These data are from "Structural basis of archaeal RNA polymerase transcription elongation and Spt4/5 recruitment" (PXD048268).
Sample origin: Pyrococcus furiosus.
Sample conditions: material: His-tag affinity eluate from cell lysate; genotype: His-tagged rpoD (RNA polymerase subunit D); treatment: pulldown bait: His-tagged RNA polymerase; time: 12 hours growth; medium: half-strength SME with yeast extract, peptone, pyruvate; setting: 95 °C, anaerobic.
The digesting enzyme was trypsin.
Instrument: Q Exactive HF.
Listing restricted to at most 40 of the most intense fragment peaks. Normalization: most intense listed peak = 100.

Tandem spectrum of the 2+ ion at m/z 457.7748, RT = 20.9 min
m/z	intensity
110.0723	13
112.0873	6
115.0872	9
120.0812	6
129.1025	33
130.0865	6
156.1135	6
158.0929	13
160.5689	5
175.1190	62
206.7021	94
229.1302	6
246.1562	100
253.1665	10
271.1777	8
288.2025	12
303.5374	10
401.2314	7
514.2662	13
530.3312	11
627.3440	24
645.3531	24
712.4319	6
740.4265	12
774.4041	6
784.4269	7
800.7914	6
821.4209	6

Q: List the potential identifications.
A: {"IRDELLR": "near certain, 99%"}

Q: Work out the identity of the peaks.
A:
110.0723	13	?
112.0873	6	immonium R-NH3
115.0872	9	?
120.0812	6	?
129.1025	33	?
130.0865	6	?
156.1135	6	?
158.0929	13	y1-NH3
160.5689	5	?
175.1190	62	y1
206.7021	94	?
229.1302	6	?
246.1562	100	?
253.1665	10	b2-NH3
271.1777	8	y2-NH3
288.2025	12	y2
303.5374	10	?
401.2314	7	y6++
514.2662	13	b4
530.3312	11	y4
627.3440	24	b5
645.3531	24	y5
712.4319	6	a6
740.4265	12	b6
774.4041	6	?
784.4269	7	y6-NH3
800.7914	6	?
821.4209	6	?

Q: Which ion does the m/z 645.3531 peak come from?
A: m/z 645.3531 is labelled y5, which refers to the last 5 residues (DELLR), charge 1+.

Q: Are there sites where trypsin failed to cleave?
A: 1 left uncut: after R2.

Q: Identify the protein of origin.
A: tRNA-splicing ligase RtcB (rtcB, Q8U0H4), residues 913 to 919.